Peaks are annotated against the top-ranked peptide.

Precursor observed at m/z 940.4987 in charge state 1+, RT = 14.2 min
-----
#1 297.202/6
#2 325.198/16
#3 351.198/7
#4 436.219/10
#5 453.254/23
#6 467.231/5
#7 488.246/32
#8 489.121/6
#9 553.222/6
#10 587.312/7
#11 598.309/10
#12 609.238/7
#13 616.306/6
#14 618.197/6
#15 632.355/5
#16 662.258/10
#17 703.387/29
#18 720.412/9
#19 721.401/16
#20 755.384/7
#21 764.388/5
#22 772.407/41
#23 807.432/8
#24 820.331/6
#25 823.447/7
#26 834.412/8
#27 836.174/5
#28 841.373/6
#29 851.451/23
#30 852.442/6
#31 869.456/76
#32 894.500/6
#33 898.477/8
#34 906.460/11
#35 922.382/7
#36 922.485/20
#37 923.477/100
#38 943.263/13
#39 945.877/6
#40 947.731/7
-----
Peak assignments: y(5) = 488.246; y(6) = 616.306; y(7) = 772.407; y(8) = 869.456; b(3) = 325.198; b(4) = 453.254; b(7) = 720.412; b(8) = 851.451; y(7)-NH3 = 755.384; y(8)-NH3 = 852.442; b(4)-NH3 = 436.219; b(7)-NH3 = 703.387; b(8)-NH3 = 834.412; a(3) = 297.202; a(8) = 823.447; p-H2O = 922.485; p-NH3 = 923.477
Proposed peptide: APRQPGLMA
Reliability: 0.99
Calculated monoisotopic mass: 939.4960 Da
Precursor mass error: -4.9 ppm
Intensity explained: 71%
Bonds covered: 6 of 8
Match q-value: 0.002
Precursor neutral mass: 939.491 Da

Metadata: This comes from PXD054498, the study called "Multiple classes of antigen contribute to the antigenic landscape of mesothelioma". Organism(s): Homo sapiens. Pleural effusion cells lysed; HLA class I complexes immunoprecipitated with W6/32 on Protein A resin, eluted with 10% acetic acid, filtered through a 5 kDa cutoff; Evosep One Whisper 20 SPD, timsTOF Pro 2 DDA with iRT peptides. Recorded for this sample: material: pleural effusion cells; clinical group: epithelioid malignant pleural mesothelioma; extract: HLA class I peptides (W6/32 immunoprecipitation). The spectra come from peptides that were not subjected to protease digestion. Data were collected on Bruker Daltonics timsTOF series.